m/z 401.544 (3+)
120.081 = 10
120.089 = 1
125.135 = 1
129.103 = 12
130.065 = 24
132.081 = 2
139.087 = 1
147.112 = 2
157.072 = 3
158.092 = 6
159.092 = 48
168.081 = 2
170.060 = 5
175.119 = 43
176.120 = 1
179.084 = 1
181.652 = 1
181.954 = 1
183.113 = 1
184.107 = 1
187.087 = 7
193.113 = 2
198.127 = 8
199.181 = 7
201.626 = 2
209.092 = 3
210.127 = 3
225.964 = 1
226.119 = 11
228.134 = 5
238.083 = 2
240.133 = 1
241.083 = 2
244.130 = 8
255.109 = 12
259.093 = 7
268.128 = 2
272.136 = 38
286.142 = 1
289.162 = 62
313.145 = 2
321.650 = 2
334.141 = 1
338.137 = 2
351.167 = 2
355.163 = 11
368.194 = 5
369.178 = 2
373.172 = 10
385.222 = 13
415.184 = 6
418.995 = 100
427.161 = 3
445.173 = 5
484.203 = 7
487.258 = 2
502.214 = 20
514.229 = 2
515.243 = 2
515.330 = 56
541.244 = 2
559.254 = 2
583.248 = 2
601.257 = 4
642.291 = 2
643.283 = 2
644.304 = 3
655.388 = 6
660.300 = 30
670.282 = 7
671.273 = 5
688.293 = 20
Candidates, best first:
1) DKEEWLINR - 99%
Bond coverage: 7 of 8; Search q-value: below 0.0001; Measured neutral mass: 1201.610 Da; Order not fixed by the main ion series: D1-K2
What each peak is:
289.16,y2
515.33,y4
159.09,imm. W
175.12,y1
272.14,y2-NH3
660.30,a5
688.29,b5
502.21,b4
385.22,y3-NH3
355.16,b3-H2O
226.12,b2-H2O
373.17,b3
244.13,b2
670.28,b5-H2O
187.09,b3^2+
484.20,b4-H2O
259.09,int EE
158.09,y1-NH3
445.17,int EEW
228.13,int IN
671.27,b5-NH3
427.16,int EEW-H2O
201.63,y3^2+
241.08,int EE-H2O
193.11,y3-NH3^2+

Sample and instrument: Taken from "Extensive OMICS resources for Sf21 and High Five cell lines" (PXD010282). Species in the dataset: Spodoptera frugiperda and Trichoplusia ni. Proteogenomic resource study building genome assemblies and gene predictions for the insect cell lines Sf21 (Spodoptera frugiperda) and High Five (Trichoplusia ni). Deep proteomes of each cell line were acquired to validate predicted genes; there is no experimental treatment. Conditions of this sample: strain: High Five; material: cells; extract: tryptic peptides, high pH reversed-phase prefractionated; method: MaxQuant Andromeda peak list, HCD FTMS. The proteins underwent trypsin digestion. These are deconvoluted peaks, so an ion of higher charge, the precursor included, can appear at its 1+ m/z.